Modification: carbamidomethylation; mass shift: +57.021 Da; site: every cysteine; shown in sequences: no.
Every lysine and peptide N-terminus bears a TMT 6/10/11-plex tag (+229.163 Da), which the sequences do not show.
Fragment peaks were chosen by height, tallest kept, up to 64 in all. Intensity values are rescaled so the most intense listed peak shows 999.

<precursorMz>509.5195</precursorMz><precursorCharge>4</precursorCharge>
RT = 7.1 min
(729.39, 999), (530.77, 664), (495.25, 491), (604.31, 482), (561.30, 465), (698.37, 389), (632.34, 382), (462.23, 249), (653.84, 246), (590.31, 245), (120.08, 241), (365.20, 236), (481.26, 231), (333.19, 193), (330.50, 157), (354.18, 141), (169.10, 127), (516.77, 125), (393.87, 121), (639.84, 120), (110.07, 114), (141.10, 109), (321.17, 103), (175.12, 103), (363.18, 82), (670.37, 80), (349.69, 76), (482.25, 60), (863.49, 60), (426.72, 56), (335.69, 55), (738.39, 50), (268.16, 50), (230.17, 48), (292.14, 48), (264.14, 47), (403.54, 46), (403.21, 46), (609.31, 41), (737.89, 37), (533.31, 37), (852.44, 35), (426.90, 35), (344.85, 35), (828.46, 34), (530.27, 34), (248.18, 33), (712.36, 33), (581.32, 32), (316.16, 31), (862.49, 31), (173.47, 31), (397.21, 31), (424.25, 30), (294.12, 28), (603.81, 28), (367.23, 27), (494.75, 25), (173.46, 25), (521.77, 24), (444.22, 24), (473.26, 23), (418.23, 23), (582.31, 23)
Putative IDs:
- HGHHPGHAFVPAVEGTR: near certain, 99%
Modified residues: only the fixed ones
Monoisotopic mass: 2034.0499 Da
Precursor error: -0.5 ppm
Cleavages seen: 13 of 16
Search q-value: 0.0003
Protein match: Zinc-binding domain-containing protein (CTHT_0062850, G0SE85)
Precursor neutral mass: 2034.049 Da
Order not shown by the fragments: P5-G6, G15-T16
Peak annotations: 110.07 imm. H | 120.08 imm. F | 141.10 int(PA-CO) | 169.10 int(PA) | 175.12 y_1 | 230.17 cleaved tag | 268.16 int(VPA) | 292.14 int(HPG) | 316.16 y_3-NH3 | 330.50 b_7^3 | 333.19 y_3 | 349.69 b_4^2 | 354.18 b_8^3 | 363.18 int(PGHA) | 365.20 y_7^2 | 367.23 b_1 | 397.21 int(PAVE) | 403.21 b_9^3 | 403.54 b_9^3 isotope | 424.25 b_2 | 426.72 b_6^2 | 444.22 y_4-H2O | 462.23 y_4 | 495.25 b_7^2 | 521.77 b_8-H2O^2 | 530.77 b_8^2 | 533.31 a_3 | 604.31 b_9^2 | 609.31 int(PGHAFV) | 632.34 y_6 | 653.84 b_10^2 | 670.37 a_4 | 698.37 b_4 | 712.36 y_7-NH3 | 729.39 y_7 | 737.89 b_12^2 | 738.39 b_12^2 isotope | 828.46 y_8 | 852.44 b_6

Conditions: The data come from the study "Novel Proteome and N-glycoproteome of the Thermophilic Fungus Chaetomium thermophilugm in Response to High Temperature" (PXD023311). Source organism: Thermochaetoides thermophila. Sample conditions: strain: CGMCC 3.17990; material: mycelium; medium: CCM medium; time: 3 days growth; temperature: 30, 50 and 55 °C mixed in one TMT set; fraction: 6. Proteins were cut into peptides with trypsin. Fragmentation was carried out by HCD, with Q Exactive Plus as the instrument.